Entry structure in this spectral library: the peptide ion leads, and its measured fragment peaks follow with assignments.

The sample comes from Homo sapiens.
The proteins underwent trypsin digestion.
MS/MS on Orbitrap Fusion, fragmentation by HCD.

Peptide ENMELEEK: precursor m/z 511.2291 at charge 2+
129.102	40	y1-H2O
130.086	27	y1-NH3
136.076	45	?
143.081	22	?
147.113	40	y1
160.042	15	?
178.053	86	?
180.048	16	?
181.061	18	?
191.085	20	?
226.082	36	b2-H2O
237.124	13	?
240.134	14	?
243.134	16	int(EL)
244.092	20	b2
258.145	50	y2-H2O
261.090	28	int(ME)
262.056	13	?
264.098	43	?
276.156	60	y2
281.125	24	?
312.100	17	?
340.096	51	?
357.122	23	b3-H2O
364.165	14	?
369.176	15	?
372.176	17	int(ELE)
387.187	76	y3-H2O
405.198	35	y3
469.136	17	?
518.282	100	y4
598.267	16	?
629.314	54	y5-H2O
647.326	73	y5
673.391	28	?
674.390	44	?
758.293	29	?
778.364	58	y6
785.427	14	?
859.338	17	?
Assignment confidence: 0.99

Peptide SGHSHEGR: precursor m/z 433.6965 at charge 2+
128.501	5	?
129.102	15	?
137.464	7	?
148.424	7	?
148.632	8	?
151.958	19	?
152.532	6	?
153.957	6	?
162.500	7	?
169.970	9	?
173.429	19	?
174.120	7	?
175.119	16	y1
203.706	8	?
225.098	16	int(HS)
232.141	18	y2
263.955	19	?
264.109	22	b3-H2O
282.115	9	?
361.184	11	y3
390.182	10	y7++
498.244	39	y4
585.276	100	y5
Assignment confidence: 0.99

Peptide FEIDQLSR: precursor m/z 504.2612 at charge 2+
120.073	9	?
120.081	97	immonium F
129.102	18	?
130.086	9	?
136.075	24	?
141.664	5	?
143.117	8	?
147.112	6	?
158.092	6	y1-NH3
159.091	15	?
163.111	5	?
175.119	29	y1
187.144	12	?
193.097	11	?
197.128	12	?
201.122	13	int(LS)
210.024	8	?
215.139	16	?
245.124	6	y2-NH3
249.124	62	a2
262.151	7	y2
272.171	23	?
277.119	33	b2
375.237	9	y3
376.197	9	?
415.254	11	?
475.258	10	?
487.259	16	?
537.346	7	?
546.299	15	?
618.321	60	y5
640.402	7	?
713.391	7	y6-H2O
731.407	100	y6
751.482	11	?
779.474	19	?
823.434	7	?
842.439	10	y7-H2O
843.440	12	?
860.439	30	?
Assignment confidence: 0.99

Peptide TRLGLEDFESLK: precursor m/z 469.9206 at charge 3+
120.081	66	immonium F
129.102	28	y1-H2O
130.086	16	y1-NH3
136.075	15	?
143.118	9	?
147.112	31	y1
156.076	14	?
163.111	19	?
175.119	14	?
200.138	11	?
216.097	15	?
235.107	15	?
241.130	21	b2-NH3
243.133	11	int(LE)
250.122	18	?
257.178	23	?
258.155	15	b2
260.195	16	y2
269.161	13	?
277.118	13	int(FE)
342.204	12	?
343.247	9	a3
347.230	34	y3
428.260	100	b4
458.262	9	y4-H2O
476.270	31	y4
479.177	9	int(DFES)
513.349	63	a5
532.282	11	?
541.347	81	b5
623.336	29	y5
642.399	12	?
645.366	12	?
666.389	11	?
670.386	16	b6
720.368	12	?
738.362	45	y6
785.416	29	b7
849.412	17	y7-H2O
867.412	18	y7
Assignment confidence: 0.99